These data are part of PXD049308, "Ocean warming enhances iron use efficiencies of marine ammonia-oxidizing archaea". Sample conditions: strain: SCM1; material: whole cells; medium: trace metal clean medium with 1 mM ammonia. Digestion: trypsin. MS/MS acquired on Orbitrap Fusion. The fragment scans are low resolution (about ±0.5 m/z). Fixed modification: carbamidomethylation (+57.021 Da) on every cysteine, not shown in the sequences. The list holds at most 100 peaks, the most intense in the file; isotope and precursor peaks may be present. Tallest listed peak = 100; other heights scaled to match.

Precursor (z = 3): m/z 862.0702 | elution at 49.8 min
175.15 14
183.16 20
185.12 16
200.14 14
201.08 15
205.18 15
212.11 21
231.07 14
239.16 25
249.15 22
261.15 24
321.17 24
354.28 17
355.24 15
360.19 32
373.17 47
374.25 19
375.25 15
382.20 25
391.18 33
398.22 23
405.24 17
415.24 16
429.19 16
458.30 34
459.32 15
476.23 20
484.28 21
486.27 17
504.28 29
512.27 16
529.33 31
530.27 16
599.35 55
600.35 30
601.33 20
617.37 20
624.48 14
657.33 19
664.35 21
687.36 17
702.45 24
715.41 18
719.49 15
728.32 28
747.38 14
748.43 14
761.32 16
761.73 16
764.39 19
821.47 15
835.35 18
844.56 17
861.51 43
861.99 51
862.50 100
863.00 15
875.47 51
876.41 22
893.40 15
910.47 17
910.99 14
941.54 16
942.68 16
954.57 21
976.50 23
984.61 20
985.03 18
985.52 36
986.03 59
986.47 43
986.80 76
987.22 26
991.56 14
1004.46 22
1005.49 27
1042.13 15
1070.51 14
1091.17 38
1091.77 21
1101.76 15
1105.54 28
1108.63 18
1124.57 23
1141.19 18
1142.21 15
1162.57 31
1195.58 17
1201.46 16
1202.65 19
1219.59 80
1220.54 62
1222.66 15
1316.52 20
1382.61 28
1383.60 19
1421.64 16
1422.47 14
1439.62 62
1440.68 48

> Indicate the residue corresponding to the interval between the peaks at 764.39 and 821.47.
The gap equals 57.08 and corresponds to glycine (G), which has a residue mass of 57.02.

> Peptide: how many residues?
23 residues in total.

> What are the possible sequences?
EFNILFGPNIGYGGTEFEYDSSK
How sure: 0.99
Alternatives: nothing close

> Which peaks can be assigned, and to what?
ion	m/z
y3	321.17
y5	599.35
y6	728.32
y7	875.47
y8	1004.46
y9	1105.54
y10	1162.57
y12	1382.61
y13	1439.62
y17²⁺	910.99
b3	391.18
b4	504.28
b5	617.37
b6	764.39
b7	821.47
b11	1202.65
y13-H2O	1421.64
b3-H2O	373.17
b4-H2O	486.27
b6-NH3	747.38
a2	249.15
y18²⁺ or b18-H2O²⁺	984.61
y11 or b22²⁺	1219.59
y7 13C	876.41
y12 13C	1383.60
y13-H2O 13C	1422.47
y13 13C	1440.68

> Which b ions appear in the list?
b3, b4, b5, b6, b7 and b11.